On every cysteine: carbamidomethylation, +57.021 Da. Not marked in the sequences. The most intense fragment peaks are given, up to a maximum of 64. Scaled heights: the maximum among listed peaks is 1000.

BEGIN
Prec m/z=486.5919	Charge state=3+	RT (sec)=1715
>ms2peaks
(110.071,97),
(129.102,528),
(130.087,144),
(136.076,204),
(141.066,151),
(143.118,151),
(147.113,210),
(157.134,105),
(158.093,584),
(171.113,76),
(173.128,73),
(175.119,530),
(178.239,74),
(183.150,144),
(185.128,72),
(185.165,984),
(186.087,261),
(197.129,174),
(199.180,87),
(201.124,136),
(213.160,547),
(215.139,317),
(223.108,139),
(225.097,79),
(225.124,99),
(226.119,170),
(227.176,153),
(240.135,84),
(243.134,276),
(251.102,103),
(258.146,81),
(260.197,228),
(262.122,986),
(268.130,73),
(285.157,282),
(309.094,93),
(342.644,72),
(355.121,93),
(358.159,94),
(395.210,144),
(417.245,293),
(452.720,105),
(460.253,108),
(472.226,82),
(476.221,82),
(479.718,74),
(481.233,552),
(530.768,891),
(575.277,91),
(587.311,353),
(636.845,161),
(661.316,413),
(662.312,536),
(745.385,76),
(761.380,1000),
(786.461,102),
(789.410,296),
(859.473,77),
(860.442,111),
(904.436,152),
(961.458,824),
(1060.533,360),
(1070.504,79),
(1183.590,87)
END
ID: NAVIVGDKEDLER (confidence 0.99)
Theoretical neutral mass: 1456.7522 Da | Mass error: +1.2 ppm | Intensity explained: 48% | Bond coverage: 9 of 12 | Order not fixed by the main ion series: N1-A2, E9-D10, L11-E12
Marked peaks: 530.768 -> y9++; 961.458 -> y8; 158.093 -> a2; 481.233 -> y8++; 175.119 -> y1; 661.316 -> y5; 1060.533 -> y9; 587.311 -> y10++; 215.139 -> internal LE-CO; 789.410 -> y6; 417.245 -> y3; 285.157 -> b3; 243.134 -> internal LE; 186.087 -> b2; 636.845 -> y11++; 904.436 -> y7; 143.118 -> internal AV-CO; 395.210 -> y6++; 452.720 -> y7++; 225.124 -> internal LE-H2O; 358.159 -> internal EDL; 240.135 -> internal KE-H2O; 472.226 -> y8-H2O++; 258.146 -> internal KE; 171.113 -> internal AV; 268.130 -> b3-NH3
Apparently also in the isolation window: IVVSDVEGR/2 at m/z 487.27, with 213.160 -> b2; 460.253 -> y4; 575.277 -> y5; 662.312 -> y6; 761.380 -> y7; 860.442 -> y8

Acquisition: The origin of the sample is Moorella thermoacetica ATCC 39073. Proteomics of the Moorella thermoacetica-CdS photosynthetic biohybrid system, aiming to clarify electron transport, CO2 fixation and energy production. Sample details: strain: ATCC 39073. The enzyme used for digestion was trypsin. The fragmentation method was HCD, and the measurements were made on Orbitrap Fusion Lumos.